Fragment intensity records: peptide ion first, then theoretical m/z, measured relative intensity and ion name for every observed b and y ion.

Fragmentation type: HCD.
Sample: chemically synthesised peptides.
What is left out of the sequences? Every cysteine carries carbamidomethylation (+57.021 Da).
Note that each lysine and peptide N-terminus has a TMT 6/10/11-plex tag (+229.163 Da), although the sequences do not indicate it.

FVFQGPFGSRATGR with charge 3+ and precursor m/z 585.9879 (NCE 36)
175.1190 47 y1+
232.1404 8 y2+
280.6668 3 y5++
324.1828 4 y6++
333.1881 9 y3+
352.6935 7 y7++
377.2386 56 b1+
404.2252 31 y4+
426.2278 3 y8++
474.7541 17 y9++
476.3070 100 b2+
503.2649 27 y10++
567.2941 19 y11++
623.3754 85 b3+
640.8284 56 y12++
647.3583 1 y6+
676.8693 11 b10++
690.3625 71 y13++
704.3798 5 y7+
712.3878 4 b11++
751.4340 47 b4+
762.9117 4 b12++
791.4224 79 b13++
808.4555 92 b5+
851.4482 3 y8+
948.5010 5 y9+
1005.5225 11 y10+
1052.5767 5 b7+
1109.5981 1 b8+
1133.5811 4 y11+
1196.6301 3 b9+
1280.6494 3 y12+

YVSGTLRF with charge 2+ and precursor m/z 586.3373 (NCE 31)
166.0863 17 y1+
322.1874 4 y2+
393.2336 41 b1+
435.2714 4 y3+
492.3019 30 b2+
503.7978 90 b7++
579.3340 25 b3+
593.3406 14 y5+
636.3555 28 b4+
680.3726 34 y6+
737.4031 100 b5+
779.4410 63 y7+
850.4872 51 b6+

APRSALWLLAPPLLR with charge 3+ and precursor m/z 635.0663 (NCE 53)
175.1190 100 y1+
249.6736 4 y4++
277.6842 25 b3++
288.2030 13 y2+
298.2000 3 y5++
301.2073 68 b1+
321.2003 12 b4++
356.7188 16 b5++
398.2601 2 b2+
401.2871 8 y3+
413.2608 27 b6++
498.3398 28 y4+
506.3005 46 b7++
554.3612 3 b3+
562.8425 41 b8++
595.3926 28 y5+
596.3843 14 y10++
619.3846 17 b9++
641.3932 5 b4+
654.9031 5 b10++
666.4297 13 y6+
712.4304 6 b5+
779.5138 9 y7+
808.4979 20 b13++
825.5144 11 b6+
892.5978 4 y8+
1011.5937 8 b7+
1078.6771 3 y9+
1124.6777 4 b8+

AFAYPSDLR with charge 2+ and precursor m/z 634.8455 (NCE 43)
175.1190 30 y1+
288.2030 100 y2+
301.2073 22 b1+
403.2299 1 y3+
448.2757 26 b2+
519.3129 39 b3+
587.3148 5 y5+
682.3762 19 b4+
750.3781 2 y6+
821.4152 2 y7+
968.4836 3 y8+
981.4879 5 b7+

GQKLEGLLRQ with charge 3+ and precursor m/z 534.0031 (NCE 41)
147.0764 14 y1+
287.1917 7 b1+
303.1775 5 y2+
386.7577 18 b3++
415.2502 9 b2+
416.2616 3 y3+
443.2997 10 b4++
507.8210 45 b5++
529.3456 3 y4+
536.3318 100 b6++
586.3671 30 y5+
592.8738 58 b7++
593.3795 40 y8++
649.4158 30 b8++
657.4088 30 y9++
715.4097 12 y6+
727.4664 3 b9++
772.5081 2 b3+
828.4938 8 y7+
1071.6562 2 b6+
1184.7404 2 b7+
1185.7517 2 y8+

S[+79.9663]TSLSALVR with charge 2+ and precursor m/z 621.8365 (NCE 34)
175.1190 100 y1+
274.1874 9 y2+
387.2714 7 y3+
397.1686 24 b1+
458.3085 7 y4+
498.2162 2 b2+
545.3406 17 y5+
585.2483 3 b3+
658.4246 9 y6+
698.3323 4 b4+
745.4567 10 y7+
785.3644 2 b5+
846.5043 21 y8+
856.4015 7 b6+
1068.5540 3 b8+